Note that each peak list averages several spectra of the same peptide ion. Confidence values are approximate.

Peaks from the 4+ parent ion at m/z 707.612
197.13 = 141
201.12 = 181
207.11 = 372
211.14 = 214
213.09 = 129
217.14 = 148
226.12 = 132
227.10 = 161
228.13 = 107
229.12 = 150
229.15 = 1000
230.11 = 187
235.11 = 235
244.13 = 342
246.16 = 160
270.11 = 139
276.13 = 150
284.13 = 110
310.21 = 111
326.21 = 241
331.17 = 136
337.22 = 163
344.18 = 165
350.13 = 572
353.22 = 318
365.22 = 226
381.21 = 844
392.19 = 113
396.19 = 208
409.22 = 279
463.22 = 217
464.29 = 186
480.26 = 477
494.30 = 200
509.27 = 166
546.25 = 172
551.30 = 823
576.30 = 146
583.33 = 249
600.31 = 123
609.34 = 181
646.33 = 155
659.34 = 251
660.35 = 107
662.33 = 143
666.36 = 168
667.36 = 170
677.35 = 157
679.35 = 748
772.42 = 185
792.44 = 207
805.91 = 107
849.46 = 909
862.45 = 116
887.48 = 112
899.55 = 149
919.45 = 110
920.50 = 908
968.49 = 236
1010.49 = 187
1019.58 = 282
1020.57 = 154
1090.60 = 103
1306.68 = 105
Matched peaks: [(246.16, "y2 +AR"), (409.22, "y3 +Y"), (480.26, "y4 +A"), (551.30, "y5 +A"), (679.35, "y6 +Q"), (792.44, "y7 +L"), (849.46, "y8 +G"), (920.50, "y9 +A"), (1090.60, "y11 +AV"), (1306.68, "y13 +DT"), (235.11, "b2 +AY"), (350.13, "b3 +D"), (463.22, "b4 +L"), (576.30, "b5 +L"), (677.35, "b6 +T"), (662.33, "y6-NH3"), (659.34, "b6-H2O"), (772.42, "b7-H2O"), (207.11, "a2"), (201.12, "internal DL-CO"), (228.13, "internal VAG"), (229.12, "internal DL"), (276.13, "internal FQ"), (392.19, "internal YDL")]
Top hit: AYDLLTLAQGEFQADTAVAGLQAAYAR 99%
Modified residues: none
Molecular formula: C126H195N33O41
Monoisotopic mass: 2826.4188 Da
Species: Escherichia coli
Order not fixed by the main ion series: A1-Y2, L7-A14, D15-T16, A17-V18, A26-R27

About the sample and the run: Species sampled: Escherichia coli. Fragmentation by HCD.